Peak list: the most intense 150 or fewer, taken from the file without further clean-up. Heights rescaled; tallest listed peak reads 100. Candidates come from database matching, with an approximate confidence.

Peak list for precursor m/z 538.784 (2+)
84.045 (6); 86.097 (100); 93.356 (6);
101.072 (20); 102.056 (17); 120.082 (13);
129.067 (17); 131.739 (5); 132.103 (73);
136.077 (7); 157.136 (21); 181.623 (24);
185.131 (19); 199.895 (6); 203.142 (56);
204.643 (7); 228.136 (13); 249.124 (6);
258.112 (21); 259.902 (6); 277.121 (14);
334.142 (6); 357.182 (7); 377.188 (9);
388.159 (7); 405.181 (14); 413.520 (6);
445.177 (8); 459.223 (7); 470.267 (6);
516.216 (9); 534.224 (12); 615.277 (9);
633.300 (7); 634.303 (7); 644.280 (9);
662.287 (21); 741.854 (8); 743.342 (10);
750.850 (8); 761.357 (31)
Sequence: GAEFEGAVIAL
Probability: 99%
Modified residues: none
Formula: C49H77N11O16
Explained intensity: 75%
Cleavages seen: 8 of 10
Peptide ends: one end was not made by the enzyme
Peak labels: 84.045 (immonium E-H2O) | 86.097 (immonium L/I) | 101.072 (a2) | 102.056 (immonium E) | 120.082 (immonium F) | 129.067 (b2) | 132.103 (y1) | 185.131 (y2-H2O) | 203.142 (y2) | 228.136 (int GAV) | 258.112 (b3) | 277.121 (int EF) | 334.142 (int FEG) | 357.182 (int EGAV) | 377.188 (a4) | 405.181 (b4) | 516.216 (b5-H2O) | 534.224 (b5) | 644.280 (b7-H2O) | 662.287 (b7) | 743.342 (b8-H2O) | 761.357 (b8)

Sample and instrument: The specimen is from Arabidopsis thaliana. Sample details: genotype: DCS2 overexpression (YFP tag); treatment: immunoprecipitation bait DCS2 (YFP tag). Cleaved with trypsin. Instrument = Orbitrap Fusion; fragmentation = HCD.